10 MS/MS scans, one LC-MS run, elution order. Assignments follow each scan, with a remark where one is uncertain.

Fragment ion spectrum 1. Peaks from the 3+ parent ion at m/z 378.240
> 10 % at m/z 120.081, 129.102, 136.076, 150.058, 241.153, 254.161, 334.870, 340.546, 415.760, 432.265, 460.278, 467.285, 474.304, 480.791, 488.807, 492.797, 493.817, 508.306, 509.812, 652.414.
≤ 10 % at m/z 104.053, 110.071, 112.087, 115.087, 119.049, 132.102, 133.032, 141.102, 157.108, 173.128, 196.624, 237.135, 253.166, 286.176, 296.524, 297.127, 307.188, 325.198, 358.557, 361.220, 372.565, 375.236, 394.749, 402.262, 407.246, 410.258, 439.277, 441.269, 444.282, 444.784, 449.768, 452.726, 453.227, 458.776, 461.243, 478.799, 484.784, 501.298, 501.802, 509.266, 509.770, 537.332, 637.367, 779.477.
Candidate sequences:
  RPARPLRPGL 95%
Annotated peaks: 132.102 is y1, 286.176 is y3, 652.414 is y6, 488.807 is y9(2+), 254.161 is b2, 325.198 is b3, 241.153 is b4(2+), 237.135 is b2-17, 307.188 is b3-18, 415.760 is b7-17(2+), 492.797 is b9-17(2+), 372.565 is precursor-17(3+), 112.087 is Imm-R-17

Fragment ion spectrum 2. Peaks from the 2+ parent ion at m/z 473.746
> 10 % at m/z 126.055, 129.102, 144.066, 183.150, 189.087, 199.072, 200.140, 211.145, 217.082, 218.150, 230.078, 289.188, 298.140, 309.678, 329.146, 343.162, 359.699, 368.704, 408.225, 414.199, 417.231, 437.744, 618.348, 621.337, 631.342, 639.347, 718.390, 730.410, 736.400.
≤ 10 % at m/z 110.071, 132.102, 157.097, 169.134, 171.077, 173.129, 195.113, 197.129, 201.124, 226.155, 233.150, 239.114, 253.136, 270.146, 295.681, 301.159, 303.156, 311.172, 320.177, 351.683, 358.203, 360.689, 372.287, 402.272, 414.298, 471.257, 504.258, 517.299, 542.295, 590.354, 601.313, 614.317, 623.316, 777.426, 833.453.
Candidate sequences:
  DTVNDIAKA 99%
Annotated peaks: 218.150 is y2, 289.188 is y3, 402.272 is y4, 517.299 is y5, 631.342 is y6, 730.410 is y7, 217.082 is b2, 200.140 is y2-18, 201.124 is y2-17, 614.317 is y6-17, 199.072 is b2-18, 298.140 is b3-18, 189.087 is a2, 329.146 is VND internal, 343.162 is NDI internal, 414.199 is NDIA internal

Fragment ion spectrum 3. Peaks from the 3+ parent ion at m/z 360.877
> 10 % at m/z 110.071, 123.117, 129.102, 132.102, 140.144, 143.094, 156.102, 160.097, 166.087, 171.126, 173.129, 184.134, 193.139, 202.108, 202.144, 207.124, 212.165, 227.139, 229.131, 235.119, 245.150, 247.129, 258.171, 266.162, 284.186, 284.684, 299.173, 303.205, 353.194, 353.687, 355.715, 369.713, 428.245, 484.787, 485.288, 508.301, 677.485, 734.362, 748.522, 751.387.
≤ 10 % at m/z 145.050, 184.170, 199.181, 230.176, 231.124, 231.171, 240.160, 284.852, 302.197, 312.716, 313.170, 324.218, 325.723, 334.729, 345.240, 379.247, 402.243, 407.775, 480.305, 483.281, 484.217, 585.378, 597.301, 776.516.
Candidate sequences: unknown

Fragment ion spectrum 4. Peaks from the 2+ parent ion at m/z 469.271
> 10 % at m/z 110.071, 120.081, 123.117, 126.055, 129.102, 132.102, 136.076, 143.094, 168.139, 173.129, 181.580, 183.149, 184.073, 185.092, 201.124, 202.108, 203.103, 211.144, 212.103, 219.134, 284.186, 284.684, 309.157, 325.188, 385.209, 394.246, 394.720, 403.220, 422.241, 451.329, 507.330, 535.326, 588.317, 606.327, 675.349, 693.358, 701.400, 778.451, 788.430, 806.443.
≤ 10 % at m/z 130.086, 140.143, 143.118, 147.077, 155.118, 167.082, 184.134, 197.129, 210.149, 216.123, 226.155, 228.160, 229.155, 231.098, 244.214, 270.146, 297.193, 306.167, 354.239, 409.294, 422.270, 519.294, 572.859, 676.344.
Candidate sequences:
  IPPNLPSSL 95%
Annotated peaks: 132.102 is y1, 219.134 is y2, 306.167 is y3, 403.220 is y4, 211.144 is b2, 422.241 is b4, 535.326 is b5, 806.443 is b8, 201.124 is y2-18, 385.209 is y4-18, 701.400 is b7-18, 788.430 is b8-18, 183.149 is a2, 394.246 is a4, 507.330 is a5, 778.451 is a8, 167.082 is PS-18 internal, 185.092 is PS internal, 212.103 is PN internal, 309.157 is PPN internal, 325.188 is PNL internal, 519.294 is PPNLP internal, 606.327 is PPNLPS internal

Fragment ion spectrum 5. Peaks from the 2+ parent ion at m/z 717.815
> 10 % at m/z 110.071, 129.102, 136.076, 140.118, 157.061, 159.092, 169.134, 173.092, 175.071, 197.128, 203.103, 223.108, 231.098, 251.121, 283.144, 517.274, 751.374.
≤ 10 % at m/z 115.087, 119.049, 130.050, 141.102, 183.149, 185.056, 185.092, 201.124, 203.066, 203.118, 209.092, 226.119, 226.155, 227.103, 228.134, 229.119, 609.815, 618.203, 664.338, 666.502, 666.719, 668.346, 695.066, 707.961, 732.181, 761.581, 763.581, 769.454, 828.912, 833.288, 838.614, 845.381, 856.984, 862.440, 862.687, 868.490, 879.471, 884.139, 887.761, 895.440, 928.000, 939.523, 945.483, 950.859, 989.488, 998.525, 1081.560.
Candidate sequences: no peptide assigned

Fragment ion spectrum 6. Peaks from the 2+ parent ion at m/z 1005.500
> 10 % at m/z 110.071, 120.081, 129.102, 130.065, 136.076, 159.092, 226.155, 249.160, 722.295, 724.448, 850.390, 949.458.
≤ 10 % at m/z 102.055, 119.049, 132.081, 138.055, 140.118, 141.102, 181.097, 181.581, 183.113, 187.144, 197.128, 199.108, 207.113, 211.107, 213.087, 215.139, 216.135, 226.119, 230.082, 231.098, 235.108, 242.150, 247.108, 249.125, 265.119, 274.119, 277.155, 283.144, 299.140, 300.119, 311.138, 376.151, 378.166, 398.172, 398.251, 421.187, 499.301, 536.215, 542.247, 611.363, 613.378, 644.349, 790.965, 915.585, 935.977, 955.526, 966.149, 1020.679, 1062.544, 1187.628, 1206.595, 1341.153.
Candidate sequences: no peptide assigned

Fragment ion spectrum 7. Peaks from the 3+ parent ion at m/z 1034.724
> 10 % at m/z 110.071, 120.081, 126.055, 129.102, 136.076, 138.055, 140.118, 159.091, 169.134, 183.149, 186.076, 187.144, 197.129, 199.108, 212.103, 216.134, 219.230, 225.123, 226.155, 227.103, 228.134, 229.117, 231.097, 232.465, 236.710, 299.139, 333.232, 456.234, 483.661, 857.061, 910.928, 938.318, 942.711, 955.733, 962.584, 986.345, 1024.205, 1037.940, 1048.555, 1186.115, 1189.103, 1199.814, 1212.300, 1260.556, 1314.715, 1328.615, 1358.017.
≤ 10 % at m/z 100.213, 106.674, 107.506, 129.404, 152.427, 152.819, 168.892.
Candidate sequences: no reliable match

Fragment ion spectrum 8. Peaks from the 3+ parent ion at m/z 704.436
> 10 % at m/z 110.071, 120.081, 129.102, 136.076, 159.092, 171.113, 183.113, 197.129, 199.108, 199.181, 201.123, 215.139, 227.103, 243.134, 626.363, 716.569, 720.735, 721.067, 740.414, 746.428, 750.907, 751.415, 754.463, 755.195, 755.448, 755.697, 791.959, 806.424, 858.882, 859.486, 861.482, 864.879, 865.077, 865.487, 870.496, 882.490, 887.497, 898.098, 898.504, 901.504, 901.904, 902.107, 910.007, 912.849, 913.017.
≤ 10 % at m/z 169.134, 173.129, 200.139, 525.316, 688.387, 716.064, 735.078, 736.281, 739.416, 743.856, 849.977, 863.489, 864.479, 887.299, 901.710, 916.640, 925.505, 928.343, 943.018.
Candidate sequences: no confident match

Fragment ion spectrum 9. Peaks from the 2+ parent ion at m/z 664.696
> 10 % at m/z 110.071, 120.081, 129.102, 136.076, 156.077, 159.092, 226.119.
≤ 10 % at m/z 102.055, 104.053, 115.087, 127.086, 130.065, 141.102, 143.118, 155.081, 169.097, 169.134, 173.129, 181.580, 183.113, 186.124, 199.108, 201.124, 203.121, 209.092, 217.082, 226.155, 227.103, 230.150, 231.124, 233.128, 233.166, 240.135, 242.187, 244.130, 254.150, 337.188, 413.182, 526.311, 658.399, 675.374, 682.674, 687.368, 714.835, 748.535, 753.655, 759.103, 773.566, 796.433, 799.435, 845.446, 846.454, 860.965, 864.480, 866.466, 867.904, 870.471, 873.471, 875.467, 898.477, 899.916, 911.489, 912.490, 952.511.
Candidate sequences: unassigned

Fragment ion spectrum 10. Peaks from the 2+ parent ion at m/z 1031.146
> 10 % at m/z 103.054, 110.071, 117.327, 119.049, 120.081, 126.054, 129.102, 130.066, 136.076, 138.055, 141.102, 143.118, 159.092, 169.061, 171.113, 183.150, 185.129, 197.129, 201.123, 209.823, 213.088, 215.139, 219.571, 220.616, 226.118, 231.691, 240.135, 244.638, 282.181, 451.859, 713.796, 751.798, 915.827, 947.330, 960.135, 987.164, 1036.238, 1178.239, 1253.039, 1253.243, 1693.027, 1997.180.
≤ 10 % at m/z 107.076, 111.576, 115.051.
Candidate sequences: no confident match

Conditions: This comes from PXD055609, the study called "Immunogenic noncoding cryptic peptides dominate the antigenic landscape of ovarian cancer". Sampled organism(s): Homo sapiens. Tumor tissue or ascites cells lysed in detergent buffer, precleared on Protein A-Sepharose, HLA class I-peptide complexes immunoaffinity-enriched, peptides eluted with 1% TFA and C18 stage-tip purified; LC-MS/MS on Orbitrap Eclipse, searched against RNA-seq-derived noncoding database. Experimental condition: clinical group: metastatic ovarian cancer; extract: HLA class I immunopeptidome. Protease treatment was omitted before the peptides were measured. Setup: Orbitrap Eclipse, HCD.